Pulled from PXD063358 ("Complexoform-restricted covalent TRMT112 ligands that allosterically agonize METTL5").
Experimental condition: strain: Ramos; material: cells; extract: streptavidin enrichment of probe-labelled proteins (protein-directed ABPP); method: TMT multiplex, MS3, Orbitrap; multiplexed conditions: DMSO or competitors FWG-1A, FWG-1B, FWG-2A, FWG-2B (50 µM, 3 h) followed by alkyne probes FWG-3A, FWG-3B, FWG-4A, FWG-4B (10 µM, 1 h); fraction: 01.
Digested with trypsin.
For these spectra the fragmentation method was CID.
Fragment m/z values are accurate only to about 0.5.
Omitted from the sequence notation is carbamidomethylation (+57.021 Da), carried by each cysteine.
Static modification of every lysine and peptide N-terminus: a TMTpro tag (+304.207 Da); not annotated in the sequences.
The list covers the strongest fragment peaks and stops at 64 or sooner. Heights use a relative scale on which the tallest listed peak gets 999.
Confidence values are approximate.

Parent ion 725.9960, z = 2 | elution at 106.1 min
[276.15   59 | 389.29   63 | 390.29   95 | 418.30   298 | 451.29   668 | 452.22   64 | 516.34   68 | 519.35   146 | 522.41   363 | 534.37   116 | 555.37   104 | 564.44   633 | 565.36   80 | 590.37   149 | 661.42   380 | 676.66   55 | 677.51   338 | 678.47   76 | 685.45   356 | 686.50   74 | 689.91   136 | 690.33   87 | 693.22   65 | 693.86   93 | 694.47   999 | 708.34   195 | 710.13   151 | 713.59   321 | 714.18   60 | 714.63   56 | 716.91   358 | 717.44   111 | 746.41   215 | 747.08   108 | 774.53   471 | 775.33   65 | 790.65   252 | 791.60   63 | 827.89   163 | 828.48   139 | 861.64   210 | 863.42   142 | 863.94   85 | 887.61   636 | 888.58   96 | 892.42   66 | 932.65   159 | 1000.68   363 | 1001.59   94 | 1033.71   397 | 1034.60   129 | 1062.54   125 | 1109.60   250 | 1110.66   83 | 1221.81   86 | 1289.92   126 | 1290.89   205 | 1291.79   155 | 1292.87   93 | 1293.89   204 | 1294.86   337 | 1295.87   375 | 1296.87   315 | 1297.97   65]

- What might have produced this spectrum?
  LTAALILK [firm]

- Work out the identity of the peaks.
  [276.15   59 ? | 389.29   63 ? | 390.29   95 a1 | 418.30   298 b1 | 451.29   668 y1 | 452.22   64 y1 M+1 | 516.34   68 ? | 519.35   146 b2 | 522.41   363 ? | 534.37   116 ? | 555.37   104 ? | 564.44   633 y2 | 565.36   80 y2 M+1 | 590.37   149 b3 | 661.42   380 b4 | 676.66   55 ? | 677.51   338 y3 | 678.47   76 y3 M+1 | 685.45   356 ? | 686.50   74 ? | 689.91   136 ? | 690.33   87 ? | 693.22   65 ? | 693.86   93 ? | 694.47   999 ? | 708.34   195 ? | 710.13   151 ? | 713.59   321 ? | 714.18   60 ? | 714.63   56 ? | 716.91   358 p-H2O 2+ | 717.44   111 ? | 746.41   215 ? | 747.08   108 ? | 774.53   471 b5 | 775.33   65 ? | 790.65   252 y4 | 791.60   63 y4 M+1 | 827.89   163 ? | 828.48   139 ? | 861.64   210 y5 | 863.42   142 ? | 863.94   85 ? | 887.61   636 b6 | 888.58   96 b6 M+1 | 892.42   66 ? | 932.65   159 y6 | 1000.68   363 b7 | 1001.59   94 b7 M+1 | 1033.71   397 y7 | 1034.60   129 y7 M+1 | 1062.54   125 ? | 1109.60   250 ? | 1110.66   83 ? | 1221.81   86 ? | 1289.92   126 ? | 1290.89   205 ? | 1291.79   155 ? | 1292.87   93 ? | 1293.89   204 ? | 1294.86   337 ? | 1295.87   375 ? | 1296.87   315 ? | 1297.97   65 ?]